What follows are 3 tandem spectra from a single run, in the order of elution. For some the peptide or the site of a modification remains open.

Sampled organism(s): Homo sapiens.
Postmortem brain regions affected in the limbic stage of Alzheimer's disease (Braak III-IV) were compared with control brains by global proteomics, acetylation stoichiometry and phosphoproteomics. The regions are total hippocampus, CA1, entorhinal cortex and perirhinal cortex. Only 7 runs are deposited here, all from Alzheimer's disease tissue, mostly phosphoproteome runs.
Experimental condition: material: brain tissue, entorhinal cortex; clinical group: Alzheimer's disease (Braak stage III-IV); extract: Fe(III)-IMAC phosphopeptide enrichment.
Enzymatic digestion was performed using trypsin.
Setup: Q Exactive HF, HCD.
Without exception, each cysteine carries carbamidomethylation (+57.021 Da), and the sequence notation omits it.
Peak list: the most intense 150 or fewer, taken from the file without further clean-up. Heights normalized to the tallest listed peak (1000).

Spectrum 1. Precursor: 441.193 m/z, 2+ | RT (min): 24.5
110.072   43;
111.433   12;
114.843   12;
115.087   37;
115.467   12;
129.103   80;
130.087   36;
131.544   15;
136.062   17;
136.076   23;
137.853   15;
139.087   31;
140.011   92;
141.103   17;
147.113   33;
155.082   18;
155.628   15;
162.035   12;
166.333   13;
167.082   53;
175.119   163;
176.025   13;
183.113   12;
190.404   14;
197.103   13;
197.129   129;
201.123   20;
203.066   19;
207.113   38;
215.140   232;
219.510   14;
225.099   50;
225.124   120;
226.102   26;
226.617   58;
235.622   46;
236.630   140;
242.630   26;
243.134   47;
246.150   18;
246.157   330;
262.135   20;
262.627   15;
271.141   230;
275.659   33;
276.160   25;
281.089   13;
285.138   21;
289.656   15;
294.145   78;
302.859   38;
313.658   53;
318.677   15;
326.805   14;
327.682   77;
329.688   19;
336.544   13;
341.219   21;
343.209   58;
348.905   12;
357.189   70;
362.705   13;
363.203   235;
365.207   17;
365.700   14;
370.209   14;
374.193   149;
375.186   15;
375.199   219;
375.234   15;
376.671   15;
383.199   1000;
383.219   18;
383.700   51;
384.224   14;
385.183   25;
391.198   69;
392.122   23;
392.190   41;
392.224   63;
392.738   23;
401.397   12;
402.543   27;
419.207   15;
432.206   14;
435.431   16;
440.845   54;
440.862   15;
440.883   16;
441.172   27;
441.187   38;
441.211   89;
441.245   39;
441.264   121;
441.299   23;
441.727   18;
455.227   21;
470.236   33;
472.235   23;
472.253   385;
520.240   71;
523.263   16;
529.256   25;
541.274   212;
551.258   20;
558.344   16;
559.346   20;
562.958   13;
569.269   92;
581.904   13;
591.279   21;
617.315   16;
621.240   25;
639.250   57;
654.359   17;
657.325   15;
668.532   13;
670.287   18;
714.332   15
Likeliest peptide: ELS(ph)PEAR
Confidence: high, 99%
Other candidates: none close
Chemical formula: C33H57N10O16P | Observed mass: 880.371 Da
Identified fragments: 175.119 -> y1; 246.157 -> y2; 375.199 -> y3; 472.253 -> y4; 236.630 -> y4(2+); 639.250 -> y5; 376.671 -> y6(2+); 243.134 -> b2; 357.189 -> y3-18; 455.227 -> y4-17; 541.274 -> y5-98; 621.240 -> y5-18; 271.141 -> y5-98(2+); 654.359 -> y6-98; 327.682 -> y6-98(2+); 225.124 -> b2-18; 392.122 -> b3-18; 215.140 -> a2

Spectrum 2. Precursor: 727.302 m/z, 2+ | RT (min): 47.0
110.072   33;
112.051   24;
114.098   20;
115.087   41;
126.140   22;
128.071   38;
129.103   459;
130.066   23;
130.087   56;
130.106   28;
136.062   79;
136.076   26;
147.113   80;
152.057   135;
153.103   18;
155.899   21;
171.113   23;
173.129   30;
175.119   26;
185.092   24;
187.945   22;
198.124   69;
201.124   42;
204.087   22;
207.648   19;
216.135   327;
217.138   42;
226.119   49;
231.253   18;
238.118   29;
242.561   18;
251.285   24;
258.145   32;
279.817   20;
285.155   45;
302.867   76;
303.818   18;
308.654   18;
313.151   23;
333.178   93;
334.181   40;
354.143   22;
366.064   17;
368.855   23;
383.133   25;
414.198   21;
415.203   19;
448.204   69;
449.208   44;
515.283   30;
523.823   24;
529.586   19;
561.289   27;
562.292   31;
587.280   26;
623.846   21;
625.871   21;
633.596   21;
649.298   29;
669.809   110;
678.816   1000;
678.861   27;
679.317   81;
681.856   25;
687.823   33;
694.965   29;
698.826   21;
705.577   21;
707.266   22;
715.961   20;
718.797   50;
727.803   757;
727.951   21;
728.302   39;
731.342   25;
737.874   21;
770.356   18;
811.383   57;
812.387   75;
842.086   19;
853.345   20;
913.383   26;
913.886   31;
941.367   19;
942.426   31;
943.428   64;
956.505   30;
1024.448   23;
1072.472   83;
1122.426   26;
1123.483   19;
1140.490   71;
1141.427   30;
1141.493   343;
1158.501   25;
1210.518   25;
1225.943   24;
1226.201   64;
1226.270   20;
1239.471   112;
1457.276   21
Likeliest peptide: SKS(ph)EMSYIDGEK
Confidence: low, 60%
Other candidates: S(ph)KSEMSYIDGEK, very low, 35%
Observed mass: 1452.589 Da
Identified fragments, assuming the first: 147.113 -> y1; 333.178 -> y3; 448.204 -> y4; 561.289 -> y5; 811.383 -> y7; 942.426 -> y8; 216.135 -> b2; 383.133 -> b3; 129.103 -> y1-18; 130.087 -> y1-17; 258.145 -> y2-18; 1140.490 -> y10-98; 198.124 -> b2-18; 285.155 -> b3-98; 414.198 -> b4-98; 136.076 -> immonium Y; 130.106 -> y1-18 isotope; 217.138 -> b2 isotope; 334.181 -> y3 isotope; 449.208 -> y4 isotope

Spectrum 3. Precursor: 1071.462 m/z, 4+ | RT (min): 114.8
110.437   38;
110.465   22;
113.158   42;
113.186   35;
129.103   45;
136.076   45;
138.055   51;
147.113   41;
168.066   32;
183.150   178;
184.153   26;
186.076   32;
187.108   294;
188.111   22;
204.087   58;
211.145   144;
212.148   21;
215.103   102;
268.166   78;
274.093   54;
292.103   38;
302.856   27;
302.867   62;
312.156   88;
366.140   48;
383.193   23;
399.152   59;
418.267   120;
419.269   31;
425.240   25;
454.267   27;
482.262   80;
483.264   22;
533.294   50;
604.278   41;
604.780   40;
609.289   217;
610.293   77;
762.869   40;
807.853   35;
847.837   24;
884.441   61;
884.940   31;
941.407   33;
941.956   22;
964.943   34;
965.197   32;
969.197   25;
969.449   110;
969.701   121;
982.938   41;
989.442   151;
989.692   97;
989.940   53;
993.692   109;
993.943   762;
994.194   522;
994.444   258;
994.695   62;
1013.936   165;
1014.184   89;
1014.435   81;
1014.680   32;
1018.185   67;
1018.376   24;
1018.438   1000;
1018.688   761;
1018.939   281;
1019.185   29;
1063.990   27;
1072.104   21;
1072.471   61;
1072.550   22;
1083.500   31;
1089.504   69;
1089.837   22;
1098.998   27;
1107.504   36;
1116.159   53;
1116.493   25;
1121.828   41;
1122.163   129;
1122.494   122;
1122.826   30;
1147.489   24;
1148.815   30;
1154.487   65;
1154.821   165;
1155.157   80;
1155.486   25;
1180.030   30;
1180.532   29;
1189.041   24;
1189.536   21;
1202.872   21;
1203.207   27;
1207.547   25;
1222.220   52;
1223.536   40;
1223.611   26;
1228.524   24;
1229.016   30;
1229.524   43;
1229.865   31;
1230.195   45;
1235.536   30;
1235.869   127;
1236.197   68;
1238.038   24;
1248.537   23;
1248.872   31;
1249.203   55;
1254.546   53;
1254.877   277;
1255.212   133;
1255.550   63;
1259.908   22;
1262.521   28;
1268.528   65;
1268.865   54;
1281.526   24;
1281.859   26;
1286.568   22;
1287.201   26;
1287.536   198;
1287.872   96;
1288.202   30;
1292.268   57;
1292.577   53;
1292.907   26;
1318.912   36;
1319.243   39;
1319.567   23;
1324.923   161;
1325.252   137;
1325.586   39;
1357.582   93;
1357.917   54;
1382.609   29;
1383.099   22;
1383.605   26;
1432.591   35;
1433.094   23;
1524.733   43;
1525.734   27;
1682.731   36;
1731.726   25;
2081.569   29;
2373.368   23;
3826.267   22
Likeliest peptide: DVPLGPEDPKEEDGSFDYS(ph)DEDNKPLQGSQTS(ph)LDGTIK
Confidence: very low, 30%
Other candidates: DVPLGPEDPKEEDGSFDYS(ph)DEDNKPLQGSQT(ph)SLDGTIK, very low, 15%; DVPLGPEDPKEEDGSFDYS(ph)DEDNKPLQGS(ph)QTSLDGTIK, very low, 15%; DVPLGPEDPKEEDGS(ph)FDYSDEDNKPLQGSQTS(ph)LDGTIK, very low, 10%; another sequence or form, very low, 30%
Observed mass: 4281.819 Da
Identified fragments, assuming the first: 147.113 -> y1; 418.267 -> y4; 533.294 -> y5; 1524.733 -> y14; 762.869 -> y14(2+); 1228.524 -> y21(2+); 215.103 -> b2; 312.156 -> b3; 425.240 -> b4; 482.262 -> b5; 129.103 -> y1-18; 1382.609 -> y25-98(2+); 187.108 -> a2; 454.267 -> a5; 136.076 -> immonium Y; 188.111 -> a2 isotope; 419.269 -> y4 isotope; 483.264 -> b5 isotope; 1229.016 -> y21(2+) isotope; 1229.524 -> y21(2+) 2nd isotope; 1383.099 -> y25-98(2+) isotope; 1383.605 -> y25-98(2+) 2nd isotope; 1525.734 -> y14 isotope